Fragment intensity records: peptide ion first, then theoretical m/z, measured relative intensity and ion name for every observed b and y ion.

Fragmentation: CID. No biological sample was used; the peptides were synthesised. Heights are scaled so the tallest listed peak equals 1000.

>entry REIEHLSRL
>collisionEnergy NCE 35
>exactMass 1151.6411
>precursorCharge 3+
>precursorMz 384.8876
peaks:
mass_to_charge: 132.102; h: 42; assignment: y1
mass_to_charge: 188.121; h: 4; assignment: y3^2
mass_to_charge: 200.121; h: 5; assignment: b3^2
mass_to_charge: 244.663; h: 27; assignment: y4^2
mass_to_charge: 264.642; h: 5; assignment: b4^2
mass_to_charge: 286.151; h: 70; assignment: b2
mass_to_charge: 288.203; h: 15; assignment: y2
mass_to_charge: 313.193; h: 484; assignment: y5^2
mass_to_charge: 333.172; h: 795; assignment: b5^2
mass_to_charge: 375.235; h: 1000; assignment: y3
mass_to_charge: 377.714; h: 5; assignment: y6^2
mass_to_charge: 389.714; h: 13; assignment: b6^2
mass_to_charge: 399.235; h: 123; assignment: b3
mass_to_charge: 433.230; h: 15; assignment: b7^2
mass_to_charge: 434.256; h: 48; assignment: y7^2
mass_to_charge: 488.319; h: 846; assignment: y4
mass_to_charge: 511.281; h: 79; assignment: b8^2
mass_to_charge: 528.278; h: 644; assignment: b4
mass_to_charge: 625.378; h: 80; assignment: y5
mass_to_charge: 665.337; h: 117; assignment: b5
mass_to_charge: 754.421; h: 11; assignment: y6
mass_to_charge: 778.421; h: 1; assignment: b6
mass_to_charge: 867.505; h: 6; assignment: y7
mass_to_charge: 996.547; h: 1; assignment: y8

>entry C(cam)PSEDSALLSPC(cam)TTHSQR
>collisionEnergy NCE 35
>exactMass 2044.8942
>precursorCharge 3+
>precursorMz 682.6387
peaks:
mass_to_charge: 195.608; h: 11; assignment: y3^2
mass_to_charge: 258.091; h: 150; assignment: b2
mass_to_charge: 264.138; h: 58; assignment: y4^2
mass_to_charge: 303.178; h: 75; assignment: y2
mass_to_charge: 345.123; h: 102; assignment: b3
mass_to_charge: 365.186; h: 101; assignment: y6^2
mass_to_charge: 390.210; h: 185; assignment: y3
mass_to_charge: 445.201; h: 177; assignment: y7^2
mass_to_charge: 474.165; h: 121; assignment: b4
mass_to_charge: 493.727; h: 982; assignment: y8^2
mass_to_charge: 527.268; h: 186; assignment: y4
mass_to_charge: 537.243; h: 913; assignment: y9^2
mass_to_charge: 589.192; h: 206; assignment: b5
mass_to_charge: 593.785; h: 434; assignment: y10^2
mass_to_charge: 628.316; h: 334; assignment: y5
mass_to_charge: 650.327; h: 1000; assignment: y11^2
mass_to_charge: 676.224; h: 62; assignment: b6
mass_to_charge: 729.362; h: 483; assignment: y13^2
mass_to_charge: 729.364; h: 483; assignment: y6
mass_to_charge: 747.261; h: 169; assignment: b7
mass_to_charge: 786.875; h: 414; assignment: y14^2
mass_to_charge: 828.853; h: 119; assignment: b15^2
mass_to_charge: 851.397; h: 250; assignment: y15^2
mass_to_charge: 860.345; h: 461; assignment: b8
mass_to_charge: 872.369; h: 124; assignment: b16^2
mass_to_charge: 889.394; h: 135; assignment: y7
mass_to_charge: 894.913; h: 275; assignment: y16^2
mass_to_charge: 936.399; h: 84; assignment: b17^2
mass_to_charge: 943.439; h: 84; assignment: y17^2
mass_to_charge: 973.430; h: 236; assignment: b9
mass_to_charge: 986.447; h: 818; assignment: y8
mass_to_charge: 1060.462; h: 107; assignment: b10
mass_to_charge: 1073.479; h: 270; assignment: y9
mass_to_charge: 1157.514; h: 11; assignment: b11
mass_to_charge: 1186.563; h: 38; assignment: y10
mass_to_charge: 1299.647; h: 19; assignment: y11
mass_to_charge: 1457.717; h: 4; assignment: y13

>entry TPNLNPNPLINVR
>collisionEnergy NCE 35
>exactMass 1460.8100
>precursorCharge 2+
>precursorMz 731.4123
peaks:
mass_to_charge: 274.187; h: 9; assignment: y2
mass_to_charge: 313.151; h: 33; assignment: b3
mass_to_charge: 356.229; h: 28; assignment: y6^2
mass_to_charge: 388.230; h: 76; assignment: y3
mass_to_charge: 413.251; h: 4; assignment: y7^2
mass_to_charge: 426.235; h: 109; assignment: b4
mass_to_charge: 461.777; h: 28; assignment: y8^2
mass_to_charge: 501.314; h: 48; assignment: y4
mass_to_charge: 518.799; h: 40; assignment: y9^2
mass_to_charge: 540.278; h: 247; assignment: b5
mass_to_charge: 575.341; h: 20; assignment: y10^2
mass_to_charge: 614.398; h: 15; assignment: y5
mass_to_charge: 632.362; h: 25; assignment: y11^2
mass_to_charge: 637.330; h: 7; assignment: b6
mass_to_charge: 680.888; h: 83; assignment: y12^2
mass_to_charge: 711.451; h: 166; assignment: y6
mass_to_charge: 751.373; h: 29; assignment: b7
mass_to_charge: 825.494; h: 39; assignment: y7
mass_to_charge: 848.426; h: 14; assignment: b8
mass_to_charge: 922.547; h: 1000; assignment: y8
mass_to_charge: 961.510; h: 19; assignment: b9
mass_to_charge: 1036.590; h: 441; assignment: y9
mass_to_charge: 1074.594; h: 36; assignment: b10
mass_to_charge: 1149.674; h: 96; assignment: y10
mass_to_charge: 1188.637; h: 8; assignment: b11
mass_to_charge: 1263.717; h: 22; assignment: y11
mass_to_charge: 1287.706; h: 47; assignment: b12

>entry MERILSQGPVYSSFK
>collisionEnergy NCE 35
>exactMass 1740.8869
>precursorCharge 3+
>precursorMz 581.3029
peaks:
mass_to_charge: 191.110; h: 1; assignment: y3^2
mass_to_charge: 261.090; h: 60; assignment: b2
mass_to_charge: 294.181; h: 18; assignment: y2
mass_to_charge: 316.158; h: 16; assignment: y5^2
mass_to_charge: 322.183; h: 81; assignment: b5^2
mass_to_charge: 365.692; h: 116; assignment: y6^2
mass_to_charge: 365.699; h: 116; assignment: b6^2
mass_to_charge: 381.213; h: 59; assignment: y3
mass_to_charge: 414.219; h: 1000; assignment: y7^2
mass_to_charge: 417.191; h: 76; assignment: b3
mass_to_charge: 429.729; h: 234; assignment: b7^2
mass_to_charge: 442.729; h: 612; assignment: y8^2
mass_to_charge: 458.239; h: 436; assignment: b8^2
mass_to_charge: 468.245; h: 250; assignment: y4
mass_to_charge: 506.759; h: 277; assignment: y9^2
mass_to_charge: 506.766; h: 277; assignment: b9^2
mass_to_charge: 530.276; h: 83; assignment: b4
mass_to_charge: 550.275; h: 308; assignment: y10^2
mass_to_charge: 556.300; h: 254; assignment: b10^2
mass_to_charge: 606.817; h: 30; assignment: y11^2
mass_to_charge: 631.309; h: 663; assignment: y5
mass_to_charge: 637.832; h: 101; assignment: b11^2
mass_to_charge: 643.360; h: 463; assignment: b5
mass_to_charge: 663.359; h: 35; assignment: y12^2
mass_to_charge: 681.348; h: 36; assignment: b12^2
mass_to_charge: 724.864; h: 25; assignment: b13^2
mass_to_charge: 730.377; h: 380; assignment: y6
mass_to_charge: 730.392; h: 380; assignment: b6
mass_to_charge: 741.409; h: 239; assignment: y13^2
mass_to_charge: 798.398; h: 33; assignment: b14^2
mass_to_charge: 805.930; h: 177; assignment: y14^2
mass_to_charge: 827.430; h: 896; assignment: y7
mass_to_charge: 858.450; h: 574; assignment: b7
mass_to_charge: 884.451; h: 784; assignment: y8
mass_to_charge: 915.472; h: 554; assignment: b8
mass_to_charge: 1012.510; h: 43; assignment: y9
mass_to_charge: 1012.524; h: 43; assignment: b9
mass_to_charge: 1099.542; h: 65; assignment: y10
mass_to_charge: 1111.593; h: 7; assignment: b10

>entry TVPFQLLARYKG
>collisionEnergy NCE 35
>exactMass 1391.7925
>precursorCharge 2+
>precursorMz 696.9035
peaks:
mass_to_charge: 201.123; h: 2; assignment: b2
mass_to_charge: 204.134; h: 3; assignment: y2
mass_to_charge: 298.176; h: 1; assignment: b3
mass_to_charge: 354.214; h: 1; assignment: y6^2
mass_to_charge: 367.198; h: 13; assignment: y3
mass_to_charge: 410.756; h: 1; assignment: y7^2
mass_to_charge: 445.245; h: 2; assignment: b4
mass_to_charge: 474.785; h: 7; assignment: y8^2
mass_to_charge: 513.808; h: 2; assignment: b9^2
mass_to_charge: 523.299; h: 30; assignment: y4
mass_to_charge: 548.319; h: 6; assignment: y9^2
mass_to_charge: 573.303; h: 4; assignment: b5
mass_to_charge: 594.336; h: 50; assignment: y5
mass_to_charge: 595.340; h: 11; assignment: b10^2
mass_to_charge: 596.846; h: 1000; assignment: y10^2
mass_to_charge: 646.380; h: 9; assignment: y11^2
mass_to_charge: 659.388; h: 10; assignment: b11^2
mass_to_charge: 686.387; h: 4; assignment: b6
mass_to_charge: 707.420; h: 36; assignment: y6
mass_to_charge: 799.471; h: 1; assignment: b7
mass_to_charge: 820.504; h: 32; assignment: y7
mass_to_charge: 870.508; h: 1; assignment: b8
mass_to_charge: 948.562; h: 22; assignment: y8
mass_to_charge: 1026.609; h: 26; assignment: b9
mass_to_charge: 1095.631; h: 8; assignment: y9
mass_to_charge: 1189.673; h: 28; assignment: b10
mass_to_charge: 1192.684; h: 52; assignment: y10

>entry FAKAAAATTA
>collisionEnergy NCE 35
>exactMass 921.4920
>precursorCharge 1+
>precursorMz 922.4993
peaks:
mass_to_charge: 292.150; h: 1; assignment: y3
mass_to_charge: 347.208; h: 19; assignment: b3
mass_to_charge: 418.245; h: 84; assignment: b4
mass_to_charge: 434.225; h: 4; assignment: y5
mass_to_charge: 489.282; h: 158; assignment: b5
mass_to_charge: 505.262; h: 12; assignment: y6
mass_to_charge: 560.319; h: 337; assignment: b6
mass_to_charge: 576.299; h: 26; assignment: y7
mass_to_charge: 631.356; h: 711; assignment: b7
mass_to_charge: 704.394; h: 179; assignment: y8
mass_to_charge: 732.404; h: 772; assignment: b8
mass_to_charge: 775.431; h: 5; assignment: y9
mass_to_charge: 833.452; h: 1000; assignment: b9

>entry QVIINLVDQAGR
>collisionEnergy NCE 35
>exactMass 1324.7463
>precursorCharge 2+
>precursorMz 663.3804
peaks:
mass_to_charge: 228.134; h: 126; assignment: b2
mass_to_charge: 232.140; h: 112; assignment: y2
mass_to_charge: 303.178; h: 138; assignment: y3
mass_to_charge: 323.169; h: 63; assignment: y6^2
mass_to_charge: 341.218; h: 287; assignment: b3
mass_to_charge: 431.236; h: 182; assignment: y4
mass_to_charge: 454.302; h: 140; assignment: b4
mass_to_charge: 493.275; h: 183; assignment: y9^2
mass_to_charge: 546.263; h: 825; assignment: y5
mass_to_charge: 549.817; h: 188; assignment: y10^2
mass_to_charge: 568.345; h: 94; assignment: b5
mass_to_charge: 645.331; h: 786; assignment: y6
mass_to_charge: 681.429; h: 113; assignment: b6
mass_to_charge: 758.416; h: 321; assignment: y7
mass_to_charge: 780.498; h: 125; assignment: b7
mass_to_charge: 872.458; h: 1000; assignment: y8
mass_to_charge: 895.525; h: 125; assignment: b8
mass_to_charge: 985.543; h: 427; assignment: y9
mass_to_charge: 1023.583; h: 77; assignment: b9
mass_to_charge: 1094.620; h: 156; assignment: b10
mass_to_charge: 1098.627; h: 514; assignment: y10
mass_to_charge: 1151.642; h: 49; assignment: b11
mass_to_charge: 1197.695; h: 20; assignment: y11

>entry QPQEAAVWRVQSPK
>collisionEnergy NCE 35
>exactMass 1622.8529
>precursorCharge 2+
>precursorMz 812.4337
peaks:
mass_to_charge: 244.166; h: 53; assignment: y2
mass_to_charge: 331.198; h: 105; assignment: y3
mass_to_charge: 354.177; h: 70; assignment: b3
mass_to_charge: 459.256; h: 62; assignment: y4
mass_to_charge: 483.220; h: 96; assignment: b4
mass_to_charge: 500.290; h: 36; assignment: y8^2
mass_to_charge: 554.257; h: 92; assignment: b5
mass_to_charge: 558.325; h: 89; assignment: y5
mass_to_charge: 571.327; h: 128; assignment: y10^2
mass_to_charge: 583.309; h: 90; assignment: b10^2
mass_to_charge: 625.294; h: 77; assignment: b6
mass_to_charge: 635.849; h: 52; assignment: y11^2
mass_to_charge: 647.339; h: 137; assignment: b11^2
mass_to_charge: 690.855; h: 193; assignment: b12^2
mass_to_charge: 714.426; h: 182; assignment: y6
mass_to_charge: 724.362; h: 116; assignment: b7
mass_to_charge: 739.381; h: 545; assignment: b13^2
mass_to_charge: 748.404; h: 1000; assignment: y13^2
mass_to_charge: 900.505; h: 170; assignment: y7
mass_to_charge: 910.442; h: 59; assignment: b8
mass_to_charge: 999.573; h: 91; assignment: y8
mass_to_charge: 1066.543; h: 34; assignment: b9
mass_to_charge: 1070.611; h: 93; assignment: y9
mass_to_charge: 1141.648; h: 43; assignment: y10
mass_to_charge: 1165.611; h: 43; assignment: b10
mass_to_charge: 1270.690; h: 47; assignment: y11
mass_to_charge: 1293.670; h: 106; assignment: b11
mass_to_charge: 1380.702; h: 109; assignment: b12
mass_to_charge: 1398.749; h: 142; assignment: y12
mass_to_charge: 1477.755; h: 90; assignment: b13
mass_to_charge: 1495.802; h: 10; assignment: y13

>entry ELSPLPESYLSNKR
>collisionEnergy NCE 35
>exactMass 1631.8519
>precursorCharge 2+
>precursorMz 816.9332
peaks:
mass_to_charge: 243.134; h: 2; assignment: b2
mass_to_charge: 303.214; h: 7; assignment: y2
mass_to_charge: 330.166; h: 7; assignment: b3
mass_to_charge: 417.257; h: 30; assignment: y3
mass_to_charge: 427.219; h: 13; assignment: b4
mass_to_charge: 434.238; h: 24; assignment: y7^2
mass_to_charge: 498.759; h: 11; assignment: y8^2
mass_to_charge: 504.289; h: 91; assignment: y4
mass_to_charge: 540.303; h: 48; assignment: b5
mass_to_charge: 547.285; h: 540; assignment: y9^2
mass_to_charge: 603.828; h: 56; assignment: y10^2
mass_to_charge: 617.373; h: 65; assignment: y5
mass_to_charge: 637.356; h: 5; assignment: b6
mass_to_charge: 652.354; h: 728; assignment: y11^2
mass_to_charge: 695.870; h: 534; assignment: y12^2
mass_to_charge: 752.412; h: 132; assignment: y13^2
mass_to_charge: 766.398; h: 17; assignment: b7
mass_to_charge: 780.436; h: 57; assignment: y6
mass_to_charge: 853.430; h: 7; assignment: b8
mass_to_charge: 867.468; h: 147; assignment: y7
mass_to_charge: 996.511; h: 37; assignment: y8
mass_to_charge: 1016.494; h: 14; assignment: b9
mass_to_charge: 1093.564; h: 1000; assignment: y9
mass_to_charge: 1129.578; h: 20; assignment: b10
mass_to_charge: 1206.648; h: 46; assignment: y10
mass_to_charge: 1216.610; h: 14; assignment: b11
mass_to_charge: 1303.700; h: 136; assignment: y11
mass_to_charge: 1330.652; h: 6; assignment: b12
mass_to_charge: 1390.733; h: 30; assignment: y12
mass_to_charge: 1458.747; h: 10; assignment: b13
mass_to_charge: 1503.817; h: 5; assignment: y13

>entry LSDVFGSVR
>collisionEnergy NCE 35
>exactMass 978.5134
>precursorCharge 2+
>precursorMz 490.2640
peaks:
mass_to_charge: 175.119; h: 46; assignment: y1
mass_to_charge: 201.123; h: 117; assignment: b2
mass_to_charge: 274.187; h: 44; assignment: y2
mass_to_charge: 283.158; h: 6; assignment: y5^2
mass_to_charge: 316.150; h: 168; assignment: b3
mass_to_charge: 361.219; h: 85; assignment: y3
mass_to_charge: 390.206; h: 11; assignment: y7^2
mass_to_charge: 415.219; h: 310; assignment: b4
mass_to_charge: 418.241; h: 489; assignment: y4
mass_to_charge: 433.722; h: 13; assignment: y8^2
mass_to_charge: 562.287; h: 209; assignment: b5
mass_to_charge: 565.309; h: 1000; assignment: y5
mass_to_charge: 619.309; h: 32; assignment: b6
mass_to_charge: 664.378; h: 179; assignment: y6
mass_to_charge: 706.341; h: 25; assignment: b7
mass_to_charge: 779.405; h: 505; assignment: y7
mass_to_charge: 805.409; h: 73; assignment: b8
mass_to_charge: 866.437; h: 137; assignment: y8